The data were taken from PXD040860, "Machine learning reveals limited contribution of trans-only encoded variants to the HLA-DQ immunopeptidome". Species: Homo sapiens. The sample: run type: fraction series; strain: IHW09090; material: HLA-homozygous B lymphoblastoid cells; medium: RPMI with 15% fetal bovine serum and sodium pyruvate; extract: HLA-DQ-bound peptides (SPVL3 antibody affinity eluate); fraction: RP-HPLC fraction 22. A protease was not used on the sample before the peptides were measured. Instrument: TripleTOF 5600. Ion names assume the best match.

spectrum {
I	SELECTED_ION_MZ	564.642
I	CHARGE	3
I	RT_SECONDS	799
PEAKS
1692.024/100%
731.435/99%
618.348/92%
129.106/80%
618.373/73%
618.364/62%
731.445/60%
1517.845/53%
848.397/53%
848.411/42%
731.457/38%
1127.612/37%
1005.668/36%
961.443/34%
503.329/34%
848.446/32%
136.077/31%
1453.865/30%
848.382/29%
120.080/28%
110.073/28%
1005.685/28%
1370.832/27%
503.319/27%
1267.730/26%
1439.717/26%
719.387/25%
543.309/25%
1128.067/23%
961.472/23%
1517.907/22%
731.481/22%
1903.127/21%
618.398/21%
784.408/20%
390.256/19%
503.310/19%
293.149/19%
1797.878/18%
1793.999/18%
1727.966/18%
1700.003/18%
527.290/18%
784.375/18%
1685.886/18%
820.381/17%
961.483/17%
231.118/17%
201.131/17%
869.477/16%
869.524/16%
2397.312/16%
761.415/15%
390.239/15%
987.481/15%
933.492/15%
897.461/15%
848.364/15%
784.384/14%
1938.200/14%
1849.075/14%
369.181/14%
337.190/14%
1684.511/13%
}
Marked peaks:
  390.239 y3 +SKR
  503.329 y4 +L
  618.364 y5 +D
  731.445 y6 +L
  1370.832 y11
  1517.845 y12 +M[Oxidation]
  848.397 b7
  961.472 b8 +I
  543.309 parent-CH4SO+++
Best hit: SSM[Oxidation]LREQILDLSKR
Estimated confidence: 99%
Other possibilities: none
Modifications: oxidation on M3
Chemical formula: C70H126N22O24S
Monoisotopic mass: 1690.9036 Da
Explained intensity: 19%
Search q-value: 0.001
Source protein: Alpha-1,6-mannosylglycoprotein 6-beta-N-acetylglucosaminyltransferase A (MGAT5, Q09328)
Protein positions: 43-56
Organism: Homo sapiens